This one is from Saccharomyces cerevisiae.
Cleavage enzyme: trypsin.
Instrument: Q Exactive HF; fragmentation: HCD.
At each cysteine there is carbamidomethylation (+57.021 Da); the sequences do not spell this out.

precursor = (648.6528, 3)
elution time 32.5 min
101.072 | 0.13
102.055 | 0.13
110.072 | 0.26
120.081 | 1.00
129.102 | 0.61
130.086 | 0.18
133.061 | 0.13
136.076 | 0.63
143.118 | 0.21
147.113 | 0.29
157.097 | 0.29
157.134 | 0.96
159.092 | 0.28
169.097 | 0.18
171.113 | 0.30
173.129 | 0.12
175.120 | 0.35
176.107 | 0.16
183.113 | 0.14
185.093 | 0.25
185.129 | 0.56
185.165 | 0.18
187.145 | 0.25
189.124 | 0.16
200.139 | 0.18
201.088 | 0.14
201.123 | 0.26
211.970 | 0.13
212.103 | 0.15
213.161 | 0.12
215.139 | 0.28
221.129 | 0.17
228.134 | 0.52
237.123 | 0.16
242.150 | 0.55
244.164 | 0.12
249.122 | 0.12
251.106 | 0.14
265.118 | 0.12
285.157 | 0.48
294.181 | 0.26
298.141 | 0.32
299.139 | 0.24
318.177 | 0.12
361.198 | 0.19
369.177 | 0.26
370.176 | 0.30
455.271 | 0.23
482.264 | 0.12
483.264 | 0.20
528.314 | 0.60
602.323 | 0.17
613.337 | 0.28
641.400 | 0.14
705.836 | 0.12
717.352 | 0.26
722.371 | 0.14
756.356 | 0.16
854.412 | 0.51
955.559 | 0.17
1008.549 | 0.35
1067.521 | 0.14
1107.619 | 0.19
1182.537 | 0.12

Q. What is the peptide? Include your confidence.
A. AIFTTDLDNVHDENIAR - 0.99

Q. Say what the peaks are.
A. 102.06 -> imm E | 110.07 -> imm H | 120.08 -> imm F | 157.13 -> a_2 | 175.12 -> y_1 | 185.13 -> b_2 | 455.27 -> y_4-18 | 602.32 -> y_5 | 705.84 -> y_12^2+ | 717.35 -> y_6 | 756.36 -> y_13^2+ | 854.41 -> y_7 | 1067.52 -> y_9 | 1182.54 -> y_10